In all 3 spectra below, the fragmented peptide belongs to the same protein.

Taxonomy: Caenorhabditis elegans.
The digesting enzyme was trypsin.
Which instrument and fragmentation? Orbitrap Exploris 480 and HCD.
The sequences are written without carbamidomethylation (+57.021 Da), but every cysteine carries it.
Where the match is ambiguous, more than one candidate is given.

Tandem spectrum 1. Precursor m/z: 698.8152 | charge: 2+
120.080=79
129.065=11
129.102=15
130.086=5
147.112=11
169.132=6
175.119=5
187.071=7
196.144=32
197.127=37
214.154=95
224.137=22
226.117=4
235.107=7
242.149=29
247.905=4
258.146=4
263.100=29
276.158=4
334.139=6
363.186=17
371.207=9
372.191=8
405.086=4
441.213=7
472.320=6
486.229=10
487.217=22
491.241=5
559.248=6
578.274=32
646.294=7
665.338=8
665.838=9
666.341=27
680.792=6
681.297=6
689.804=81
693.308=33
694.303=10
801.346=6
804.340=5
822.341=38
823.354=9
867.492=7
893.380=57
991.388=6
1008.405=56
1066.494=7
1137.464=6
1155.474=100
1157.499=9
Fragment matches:
* 120.080 = Imm-F
* 129.102 = y(1)-H2O
* 130.086 = y(1)-NH3
* 147.112 = y(1)
* 187.071 = int. DA
* 214.154 = a(2)
* 224.137 = b(2)-H2O
* 235.107 = int. FD-CO
* 242.149 = b(2)
* 258.146 = y(2)-H2O
* 263.100 = int. FD
* 276.158 = y(2)
* 334.139 = int. FDA
* 363.186 = y(3)
* 371.207 = b(3)-H2O
* 372.191 = b(3)-NH3
* 486.229 = b(4)-H2O
* 487.217 = b(4)-NH3
* 491.241 = y(4)
* 578.274 = y(5)
* 689.804 = parent-H2O²⁺
* 693.308 = y(6)
* 801.346 = b(7)-H2O
* 804.340 = y(7)-H2O
* 822.341 = y(7)
* 893.380 = y(8)
* 991.388 = y(9)-NH3
* 1008.405 = y(9)
* 1137.464 = y(10)-H2O
* 1155.474 = y(10)
Leading candidate: QIFDAEDSQSEK, probability 0.99

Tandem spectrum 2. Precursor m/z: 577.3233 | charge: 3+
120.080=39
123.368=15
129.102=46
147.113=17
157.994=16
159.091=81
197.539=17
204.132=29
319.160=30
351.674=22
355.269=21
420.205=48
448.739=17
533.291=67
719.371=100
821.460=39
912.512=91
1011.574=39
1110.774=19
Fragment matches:
* 129.102 = y(1)-H2O
* 147.113 = y(1)
* 159.091 = Imm-W
* 204.132 = y(2)
* 319.160 = y(3)
* 351.674 = y(6)-NH3²⁺
* 355.269 = b(3)
* 420.205 = y(4)
* 533.291 = y(5)
* 719.371 = y(6)
* 912.512 = b(8)
* 1011.574 = b(9)
Leading candidate: KLLQSINDVWLTDGK, probability 0.99

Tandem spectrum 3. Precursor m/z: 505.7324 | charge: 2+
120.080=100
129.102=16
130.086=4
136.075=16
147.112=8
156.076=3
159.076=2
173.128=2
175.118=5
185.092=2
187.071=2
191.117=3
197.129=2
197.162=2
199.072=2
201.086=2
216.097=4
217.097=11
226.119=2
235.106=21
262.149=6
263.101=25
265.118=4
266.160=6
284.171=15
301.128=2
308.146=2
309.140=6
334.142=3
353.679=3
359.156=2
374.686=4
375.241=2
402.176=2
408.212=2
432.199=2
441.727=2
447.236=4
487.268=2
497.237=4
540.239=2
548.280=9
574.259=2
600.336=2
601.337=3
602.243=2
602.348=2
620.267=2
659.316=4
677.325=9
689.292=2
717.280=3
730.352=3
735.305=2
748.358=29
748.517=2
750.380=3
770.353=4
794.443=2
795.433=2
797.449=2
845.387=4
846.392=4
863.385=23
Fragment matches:
* 120.080 = Imm-F
* 129.102 = y(1)-H2O
* 130.086 = y(1)-NH3
* 136.075 = Imm-Y
* 147.112 = y(1)
* 159.076 = int. DA-CO
* 187.071 = int. DA
* 201.086 = int. AE
* 235.106 = a(2)
* 263.101 = b(2)
* 265.118 = int. TY
* 266.160 = y(2)-H2O
* 284.171 = y(2)
* 301.128 = int. YH
* 334.142 = b(3)
* 374.686 = y(6)²⁺
* 402.176 = int. TYH
* 432.199 = y(7)²⁺
* 447.236 = y(3)
* 548.280 = y(4)
* 659.316 = y(5)-H2O
* 677.325 = y(5)
* 730.352 = y(6)-H2O
* 748.358 = y(6)
* 845.387 = y(7)-H2O
* 863.385 = y(7)
Leading candidate: FDAETYHK, probability 0.99

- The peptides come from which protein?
  Uncharacterized protein B0361.3 (B0361.3, Q7JPQ6).

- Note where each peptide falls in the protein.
  QIFDAEDSQSEK (108-119), FDAETYHK (152-159), KLLQSINDVWLTDGK (564-578).

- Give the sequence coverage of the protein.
  6% coverage, from 35 of 627 residues.